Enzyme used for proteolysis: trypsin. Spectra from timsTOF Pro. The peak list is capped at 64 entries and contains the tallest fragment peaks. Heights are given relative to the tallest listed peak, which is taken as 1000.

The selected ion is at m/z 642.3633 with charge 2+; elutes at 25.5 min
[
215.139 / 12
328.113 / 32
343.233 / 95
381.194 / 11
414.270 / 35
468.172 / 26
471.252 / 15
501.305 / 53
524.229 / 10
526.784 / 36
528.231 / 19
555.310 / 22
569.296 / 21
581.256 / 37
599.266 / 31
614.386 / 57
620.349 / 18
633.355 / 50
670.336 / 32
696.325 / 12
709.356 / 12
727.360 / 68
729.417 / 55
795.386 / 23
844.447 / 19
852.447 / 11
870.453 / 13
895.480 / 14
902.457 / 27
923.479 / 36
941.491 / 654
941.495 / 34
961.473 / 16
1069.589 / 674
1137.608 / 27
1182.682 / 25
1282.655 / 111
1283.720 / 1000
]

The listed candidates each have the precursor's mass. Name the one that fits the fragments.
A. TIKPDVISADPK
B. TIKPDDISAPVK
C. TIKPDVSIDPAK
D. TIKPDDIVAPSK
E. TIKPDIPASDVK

Option B: TIKPDDISAPVK.

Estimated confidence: confident, 99%
Ion assignments:
1283.72	p
1069.59	y10
343.23	b3
614.39	y6
729.42	y7
501.31	y5
633.36	p-H2O++
923.48	b9-H2O
526.78	y10-NH3++
414.27	y4
941.50	b9
328.11	internal PDD
670.34	b6
599.27	internal PDDISA
1137.61	b11
1182.68	y11
555.31	b5
844.45	y8
528.23	internal PDDIS
471.25	b9++
870.45	b8
215.14	b2
852.45	b8-H2O